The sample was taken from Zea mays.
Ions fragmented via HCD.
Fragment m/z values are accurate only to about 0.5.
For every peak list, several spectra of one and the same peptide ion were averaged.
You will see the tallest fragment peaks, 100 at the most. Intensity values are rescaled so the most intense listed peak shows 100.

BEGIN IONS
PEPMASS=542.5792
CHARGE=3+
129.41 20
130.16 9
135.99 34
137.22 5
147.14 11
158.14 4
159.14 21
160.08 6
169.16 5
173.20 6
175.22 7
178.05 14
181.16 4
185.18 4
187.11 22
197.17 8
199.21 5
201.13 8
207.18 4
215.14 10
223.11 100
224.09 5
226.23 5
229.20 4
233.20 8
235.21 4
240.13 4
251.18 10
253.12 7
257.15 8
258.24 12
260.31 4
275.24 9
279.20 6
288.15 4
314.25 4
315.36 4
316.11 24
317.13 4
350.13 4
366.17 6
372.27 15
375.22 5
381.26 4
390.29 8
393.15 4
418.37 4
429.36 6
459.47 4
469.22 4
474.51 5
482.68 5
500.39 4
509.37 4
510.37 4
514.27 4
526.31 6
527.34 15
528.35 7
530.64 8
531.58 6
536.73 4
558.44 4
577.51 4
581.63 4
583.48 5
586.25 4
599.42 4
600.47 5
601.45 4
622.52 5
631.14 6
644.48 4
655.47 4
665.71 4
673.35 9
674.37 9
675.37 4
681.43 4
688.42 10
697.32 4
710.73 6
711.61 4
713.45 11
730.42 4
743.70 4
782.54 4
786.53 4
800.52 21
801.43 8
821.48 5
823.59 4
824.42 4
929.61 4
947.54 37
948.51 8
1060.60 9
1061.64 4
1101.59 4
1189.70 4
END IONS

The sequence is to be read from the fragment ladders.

From precursor m/z 542.5792 and charge 3+, the neutral mass comes to 1624.716 Da.

y-ion series, C-terminus onward, starting at 19.018 (water plus a proton):
y1 147.14: +128.12 = K/Q
y2 275.24: +128.10 = K/Q
y3 390.29: +115.05 = D
y4 527.34: +137.05 = H
y5 713.45: +186.11 = W
y6 800.52: +87.07 = S
y7 947.54: +147.02 = F
y8 1060.60: +113.06 = L/I
y9 1189.70: +129.10 = E
Step from the final y ion to the whole peptide (MH+): 436.02 = an unread stretch

Reading from the N-terminal end, the b series starts at a proton (1.007):
b2 251.18: +250.17 = a gap that may be C + F, or C + M(+15.99), or H + L/I, or S + Y (this step gives no order)
b3 366.17: +114.99 = D

From b 366.17, y 1189.70 and the neutral mass: 70.86 = A

So far the sequence reads [250.17 Da]DAELFSWHD(K/Q)(K/Q), with masses in place of the unread parts. Leu and Ile weigh the same, so both are written L.

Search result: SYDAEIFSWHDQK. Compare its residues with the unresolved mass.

250.17: SY, 250.095 by calculation
Whole peptide: calculated 1624.716 Da, measured 1624.716.

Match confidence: confident, 99%
Marked peaks: a2+ (223.11), y7+ (947.54), Y immonium (135.99), y6+ (800.52), W immonium (159.14), y3-H2O+ (372.27), y4+ (527.34), y2-NH3+ (258.24), y5+ (713.45), y1+ (147.14), b2+ (251.18), y11++ (688.42), y8+ (1060.60), y2+ (275.24), b2-H2O+ (233.20), y2-H2O+ (257.15), y3+ (390.29), y7+ 13C (948.51), y6+ 13C (801.43), y4+ 13C (528.35), b3+ (366.17), y9+ (1189.70), y8+ 13C (1061.64)